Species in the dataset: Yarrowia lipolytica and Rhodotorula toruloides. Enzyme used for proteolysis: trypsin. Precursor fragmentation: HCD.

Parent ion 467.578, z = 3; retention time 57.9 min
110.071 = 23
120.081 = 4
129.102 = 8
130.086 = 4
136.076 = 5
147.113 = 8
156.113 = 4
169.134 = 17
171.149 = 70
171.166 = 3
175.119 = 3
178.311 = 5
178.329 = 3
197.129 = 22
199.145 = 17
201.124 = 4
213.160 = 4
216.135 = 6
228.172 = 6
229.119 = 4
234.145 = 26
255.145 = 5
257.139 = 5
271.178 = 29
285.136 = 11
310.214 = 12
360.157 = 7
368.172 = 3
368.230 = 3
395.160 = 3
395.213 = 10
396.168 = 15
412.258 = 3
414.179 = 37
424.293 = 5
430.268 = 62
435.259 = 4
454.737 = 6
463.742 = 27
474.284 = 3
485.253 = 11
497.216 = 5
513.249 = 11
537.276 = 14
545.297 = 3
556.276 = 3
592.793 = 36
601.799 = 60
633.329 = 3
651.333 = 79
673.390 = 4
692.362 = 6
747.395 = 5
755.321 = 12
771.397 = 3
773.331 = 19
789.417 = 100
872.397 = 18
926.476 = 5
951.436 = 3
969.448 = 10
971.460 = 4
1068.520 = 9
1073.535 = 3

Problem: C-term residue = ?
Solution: Lysine (K).

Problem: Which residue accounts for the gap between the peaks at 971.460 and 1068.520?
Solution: The peaks are 97.060 apart, matching proline (P) with residue mass 97.053.

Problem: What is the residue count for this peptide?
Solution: Its length is 12 residues.

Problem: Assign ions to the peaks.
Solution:
- y1, 147.11
- y2, 234.15
- y4, 430.27
- y5, 545.30
- y6, 692.36
- y7, 789.42
- y7++, 395.21
- y8, 926.48
- y8++, 463.74
- y9++, 537.28
- y10++, 601.80
- y11++, 651.33
- b2, 199.15
- b8, 971.46
- b9, 1068.52
- y1-H2O, 129.10
- y1-NH3, 130.09
- y2-H2O, 216.14
- y4-H2O, 412.26
- y8-H2O++, 454.74
- y10-H2O++, 592.79
- a2, 171.15
- internal PV-CO, 169.13
- internal PV, 197.13
- internal VE-CO, 201.12
- internal VE, 229.12
- internal FH-CO, 257.14
- internal FH, 285.14
- internal PFD, 360.16
- internal EFH-H2O, 396.17
- internal EFH, 414.18
- internal HPFD, 497.22
- internal VEFH, 513.25
- internal PFDPV, 556.28
- H immonium, 110.07
- F immonium, 120.08

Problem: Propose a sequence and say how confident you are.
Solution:
#1 VVEFHPFDPVSK, probability 99%